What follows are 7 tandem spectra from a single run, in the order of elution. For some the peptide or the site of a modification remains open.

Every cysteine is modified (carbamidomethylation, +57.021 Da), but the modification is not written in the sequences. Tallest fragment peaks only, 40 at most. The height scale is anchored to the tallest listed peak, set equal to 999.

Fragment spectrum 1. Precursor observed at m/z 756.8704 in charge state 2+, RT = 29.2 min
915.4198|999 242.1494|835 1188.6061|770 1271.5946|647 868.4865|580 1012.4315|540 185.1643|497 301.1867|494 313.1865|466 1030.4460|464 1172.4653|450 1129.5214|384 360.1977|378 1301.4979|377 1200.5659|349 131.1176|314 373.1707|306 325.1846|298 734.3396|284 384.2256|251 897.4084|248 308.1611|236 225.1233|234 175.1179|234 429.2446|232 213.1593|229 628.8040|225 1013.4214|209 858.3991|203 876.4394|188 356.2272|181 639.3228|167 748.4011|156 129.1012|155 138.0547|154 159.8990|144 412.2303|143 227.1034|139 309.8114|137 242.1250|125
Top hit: no reliable match

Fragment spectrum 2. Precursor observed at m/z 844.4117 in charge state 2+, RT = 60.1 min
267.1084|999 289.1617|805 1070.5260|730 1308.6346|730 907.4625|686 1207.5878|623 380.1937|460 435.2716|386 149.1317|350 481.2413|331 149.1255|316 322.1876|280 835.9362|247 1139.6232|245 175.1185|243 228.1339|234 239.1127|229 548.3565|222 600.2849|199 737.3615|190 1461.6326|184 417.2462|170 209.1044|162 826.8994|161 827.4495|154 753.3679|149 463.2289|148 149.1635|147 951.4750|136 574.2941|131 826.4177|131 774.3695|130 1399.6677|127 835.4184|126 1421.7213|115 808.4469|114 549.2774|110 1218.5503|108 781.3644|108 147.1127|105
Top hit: [Formyl]-THLTHYGIYLGDNR, probability 0.70 / T[Formyl]HLTHYGIYLGDNR, probability 0.20
Peaks accounted for (top candidate): y1 175.1185, a2 239.1127, b2 267.1084, y2 289.1617, b3 380.1937, b4-H2O 463.2289, b4 481.2413, y5 574.2941, b5-H2O 600.2849, y6 737.3615, a6 753.3679, b6 781.3644, prec-H2O^2+ 835.4184, y8 907.4625, b8 951.4750, y9 1070.5260, y10 1207.5878, y11 1308.6346, b12 1399.6677, y12 1421.7213

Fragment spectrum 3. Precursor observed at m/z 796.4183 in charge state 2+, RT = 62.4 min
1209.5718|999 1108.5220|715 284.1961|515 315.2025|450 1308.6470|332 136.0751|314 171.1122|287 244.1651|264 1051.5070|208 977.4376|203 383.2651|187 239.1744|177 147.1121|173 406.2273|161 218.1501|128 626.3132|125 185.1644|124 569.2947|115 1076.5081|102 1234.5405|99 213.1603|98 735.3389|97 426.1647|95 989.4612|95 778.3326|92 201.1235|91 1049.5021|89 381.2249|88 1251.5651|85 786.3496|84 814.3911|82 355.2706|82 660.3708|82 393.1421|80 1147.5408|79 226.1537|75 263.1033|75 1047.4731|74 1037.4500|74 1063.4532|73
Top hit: VAIVTGGTD[Dehydrated]GIGYSTAK, probability 0.65 / VAIVTGGT[Dehydrated]DGIGYSTAK, probability 0.25
Peaks accounted for (top candidate): immonium Y 136.0751, y1 147.1121, b2 171.1122, internal IV-CO 185.1644, y2-NH3 201.1235, internal IV 213.1603, y2 218.1501, b3 284.1961, a4 355.2706, b4 383.2651, y4 406.2273, y5 569.2947, y6 626.3132, y11 1051.5070, y12 1108.5220, y13 1209.5718, y14 1308.6470

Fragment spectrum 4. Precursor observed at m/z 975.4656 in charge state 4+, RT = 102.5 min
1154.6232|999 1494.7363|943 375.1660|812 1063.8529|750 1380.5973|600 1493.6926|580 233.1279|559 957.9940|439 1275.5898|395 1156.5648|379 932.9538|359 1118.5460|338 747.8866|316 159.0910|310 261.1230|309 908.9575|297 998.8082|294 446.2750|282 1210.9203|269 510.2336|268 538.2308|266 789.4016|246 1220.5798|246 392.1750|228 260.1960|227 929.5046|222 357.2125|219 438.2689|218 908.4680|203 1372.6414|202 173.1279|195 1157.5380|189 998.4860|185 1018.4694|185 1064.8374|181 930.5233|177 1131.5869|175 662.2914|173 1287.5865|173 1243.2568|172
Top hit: ATPYNYPVPVRDDGNMPD[Dehydrated]VPSHPQDPQGPSLEWLK, probability 0.10 / ATPYNYPVPVRD[Dehydrated]DGNMPDVPSHPQDPQGPSLEWLK, probability 0.10 / ATPYNYPVPVRDD[Dehydrated]GNMPDVPSHPQDPQGPSLEWLK, probability 0.10 / another sequence or form, probability 0.70
Peaks accounted for (top candidate): immonium W 159.0910, y2 260.1960, internal PYN 375.1660, y3 446.2750, internal PYNY 538.2308, internal PSHPQD 662.2914, y13^2+ 747.8866, y16^2+ 908.4680, y8 929.5046, y17^2+ 957.9940, y27^3+ 998.4860, y29^3+ 1063.8529, y10 1154.6232, y13 1494.7363

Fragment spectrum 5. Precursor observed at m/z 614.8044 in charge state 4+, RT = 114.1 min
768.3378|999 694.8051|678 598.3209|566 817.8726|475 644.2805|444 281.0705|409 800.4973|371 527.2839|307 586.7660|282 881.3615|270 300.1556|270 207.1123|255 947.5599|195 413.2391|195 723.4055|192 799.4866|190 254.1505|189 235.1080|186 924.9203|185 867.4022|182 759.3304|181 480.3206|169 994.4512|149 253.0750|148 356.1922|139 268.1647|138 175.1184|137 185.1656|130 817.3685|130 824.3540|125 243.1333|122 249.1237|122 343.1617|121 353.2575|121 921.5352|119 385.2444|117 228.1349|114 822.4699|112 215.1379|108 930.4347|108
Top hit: GPLLVQDVVFTDEMAHFD[Dehydrated]RER, probability 0.60 / GPLLVQDVVFTDEMAHFDRE[Dehydrated]R, probability 0.10 / GPLLVQDVVFTDE[Dehydrated]MAHFDRER, probability 0.10 / another sequence or form, probability 0.20
Peaks accounted for (top candidate): y1 175.1184, internal VQ 228.1349, internal FT 249.1237, b3 268.1647, internal VQD 343.1617, b5 480.3206, y9^2+ 586.7660, y10^2+ 644.2805, y11^2+ 694.8051, b7 723.4055, y12-H2O^2+ 759.3304, y12^2+ 768.3378, y13^2+ 817.8726, b8 822.4699, y14^2+ 867.4022, b9 921.5352, y15^2+ 924.9203

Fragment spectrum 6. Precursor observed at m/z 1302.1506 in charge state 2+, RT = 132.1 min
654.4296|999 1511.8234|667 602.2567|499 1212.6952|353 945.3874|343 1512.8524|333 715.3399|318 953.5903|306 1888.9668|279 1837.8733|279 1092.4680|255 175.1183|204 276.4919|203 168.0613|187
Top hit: TFSHELS[Formyl]DFGLESTAGEIPVVAIR, probability 0.40 / another sequence or form, probability 0.60
Peaks accounted for: y1 175.1183, b5 602.2567, y6 654.4296, b6 715.3399, b8 945.3874, y9 953.5903, b9 1092.4680, y12 1212.6952, y15 1511.8234, y18 1888.9668

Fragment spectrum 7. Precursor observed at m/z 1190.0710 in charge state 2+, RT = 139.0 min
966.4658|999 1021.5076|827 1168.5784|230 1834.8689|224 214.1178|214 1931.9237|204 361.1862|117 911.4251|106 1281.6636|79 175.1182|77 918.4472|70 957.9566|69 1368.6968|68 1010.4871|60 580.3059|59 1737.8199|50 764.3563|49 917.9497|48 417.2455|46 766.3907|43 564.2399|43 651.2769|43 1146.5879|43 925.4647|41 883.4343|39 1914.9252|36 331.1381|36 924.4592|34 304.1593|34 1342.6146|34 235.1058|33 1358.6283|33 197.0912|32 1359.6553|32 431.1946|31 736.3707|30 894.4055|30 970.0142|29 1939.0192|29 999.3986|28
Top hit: VNFSPPGD[Dehydrated]TNSLFPGTWYLER, probability 0.60 / VNFSPPGDT[Dehydrated]NSLFPGTWYLER, probability 0.25 / another sequence or form, probability 0.15
Peaks accounted for (top candidate): y1 175.1182, b2-NH3 197.0912, b2 214.1178, internal FS 235.1058, y2 304.1593, b3 361.1862, y3 417.2455, b4-NH3 431.1946, internal PPGD[Dehydrated]TN 564.2399, y4 580.3059, y5 766.3907, y16^2+ 917.9497, y16^2+ isotope 918.4472, y7 924.4592, y17-NH3^2+ 957.9566, y17^2+ 966.4658, y8 1021.5076, y9 1168.5784, y10 1281.6636, b13 1358.6283, y11 1368.6968, y15 1737.8199, y16 1834.8689, y17 1931.9237

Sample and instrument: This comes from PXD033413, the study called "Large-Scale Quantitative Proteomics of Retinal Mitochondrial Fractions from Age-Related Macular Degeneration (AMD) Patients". organism=Homo sapiens. Conditions of this sample: material: retinal pigment epithelium, organelle-enriched fraction; clinical group: early AMD (Minnesota Grading System stage 2). Protease used: trypsin. MS/MS acquired on Orbitrap Fusion Lumos.